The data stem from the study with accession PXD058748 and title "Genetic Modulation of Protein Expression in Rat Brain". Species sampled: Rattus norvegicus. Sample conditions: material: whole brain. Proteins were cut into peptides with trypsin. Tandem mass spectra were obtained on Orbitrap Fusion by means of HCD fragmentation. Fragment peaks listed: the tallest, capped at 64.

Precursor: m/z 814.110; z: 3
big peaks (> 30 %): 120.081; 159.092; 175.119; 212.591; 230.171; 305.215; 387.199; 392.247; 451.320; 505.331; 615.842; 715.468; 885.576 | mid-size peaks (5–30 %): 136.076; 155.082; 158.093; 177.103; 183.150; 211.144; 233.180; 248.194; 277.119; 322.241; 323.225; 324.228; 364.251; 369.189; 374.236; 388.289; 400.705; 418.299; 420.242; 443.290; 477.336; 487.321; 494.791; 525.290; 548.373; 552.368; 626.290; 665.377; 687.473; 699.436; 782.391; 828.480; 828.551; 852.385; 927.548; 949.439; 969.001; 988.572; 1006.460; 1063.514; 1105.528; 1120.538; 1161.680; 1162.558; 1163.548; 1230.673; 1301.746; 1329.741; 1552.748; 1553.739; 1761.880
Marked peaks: F immonium at 120.081 | int. GP at 155.082 | y1-NH3 at 158.093 | y1 at 175.119 | int. LP-CO at 183.150 | int. LP at 211.144 | int. FE at 277.119 | intact tag at 305.215 | int. LPL at 324.228 | a1 at 364.251 | y3-H2O at 369.189 | y3 at 387.199 | b1 at 392.247 | y7^2 at 400.705 | a2 at 477.336 | b2-H2O at 487.321 | b2 at 505.331 | y4-H2O at 525.290 | a4 at 687.473 | b4 at 715.468 | y7-H2O at 782.391 | b5 at 828.551 | b6 at 885.576 | b8 at 1161.680 | y11-H2O at 1162.558 | y11-NH3 at 1163.548
Shortlist:
#1 [+304.2071]-SLPLIGFEVGPPEAGERPDR | highly likely
Theoretical neutral mass: 2439.3083 Da
Explained intensity: 49%
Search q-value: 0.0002
Protein: FYVE, RhoGEF and PH domain-containing protein 1 (Fgd1, A0A8I5ZMG2)
Species: Rattus norvegicus
Residues the ladder does not order: P3-L4, F7-E8, V9-E13, A14-R17, P18-D19